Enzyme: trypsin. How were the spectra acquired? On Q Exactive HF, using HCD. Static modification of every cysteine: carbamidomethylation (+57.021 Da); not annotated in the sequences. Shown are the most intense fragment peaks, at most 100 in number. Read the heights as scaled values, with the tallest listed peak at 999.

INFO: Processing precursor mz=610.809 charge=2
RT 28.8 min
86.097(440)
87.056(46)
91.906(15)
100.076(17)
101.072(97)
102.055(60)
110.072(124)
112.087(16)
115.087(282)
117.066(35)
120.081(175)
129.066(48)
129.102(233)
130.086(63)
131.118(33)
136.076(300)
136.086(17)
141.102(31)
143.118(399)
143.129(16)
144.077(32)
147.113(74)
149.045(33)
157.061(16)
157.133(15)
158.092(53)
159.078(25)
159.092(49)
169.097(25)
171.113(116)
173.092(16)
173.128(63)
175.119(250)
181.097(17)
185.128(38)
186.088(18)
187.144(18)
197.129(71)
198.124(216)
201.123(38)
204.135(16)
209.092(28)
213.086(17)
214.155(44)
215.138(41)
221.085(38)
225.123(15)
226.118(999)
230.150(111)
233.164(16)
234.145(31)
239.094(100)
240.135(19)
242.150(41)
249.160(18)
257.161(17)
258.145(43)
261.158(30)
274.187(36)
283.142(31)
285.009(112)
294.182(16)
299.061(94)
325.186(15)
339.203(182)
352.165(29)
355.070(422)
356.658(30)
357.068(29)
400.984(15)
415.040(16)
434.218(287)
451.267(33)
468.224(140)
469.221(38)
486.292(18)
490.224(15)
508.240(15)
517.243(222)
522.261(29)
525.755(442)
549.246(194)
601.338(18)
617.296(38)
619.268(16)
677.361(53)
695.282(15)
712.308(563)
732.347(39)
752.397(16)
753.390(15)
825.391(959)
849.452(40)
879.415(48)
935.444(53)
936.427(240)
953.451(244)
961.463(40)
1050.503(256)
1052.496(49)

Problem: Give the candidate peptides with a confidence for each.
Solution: AVPQLYDCVR (prob. 0.99)

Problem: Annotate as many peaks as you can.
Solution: int PQ at 226.118 | y6 at 825.391 | y5 at 712.308 | y8^2 at 525.755 | immonium L/I at 86.097 | a2 at 143.118 | immonium Y at 136.076 | y3 at 434.218 | y8 at 1050.503 | y1 at 175.119 | y7 at 953.451 | y7-NH3 at 936.427 | y8-NH3^2 at 517.243 | int PQ-CO at 198.124 | y4 at 549.246 | int PQL at 339.203 | y7-H2O^2 at 468.224 | b2 at 171.113 | immonium Q at 101.072 | int VP at 197.129 | y1-NH3 at 158.092 | y7-H2O at 935.444 | int QL-CO at 214.155 | int QL at 242.150 | int PQLYD at 617.296 | y2 at 274.187 | y5^2 at 356.658 | y2-NH3 at 257.161 | immonium R-NH3 at 112.087 | int VPQ at 325.186 | y5-NH3 at 695.282

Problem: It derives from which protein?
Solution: Zinc finger BED domain-containing protein 6 (ZBED6, P86452), residues 456 to 465.

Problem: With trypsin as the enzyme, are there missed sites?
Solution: No missed cleavages.

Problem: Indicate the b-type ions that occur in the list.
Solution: b2.

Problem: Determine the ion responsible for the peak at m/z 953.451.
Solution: m/z 953.451 is due to y7, that is, the last 7 residues (QLYDCVR), charge 1+.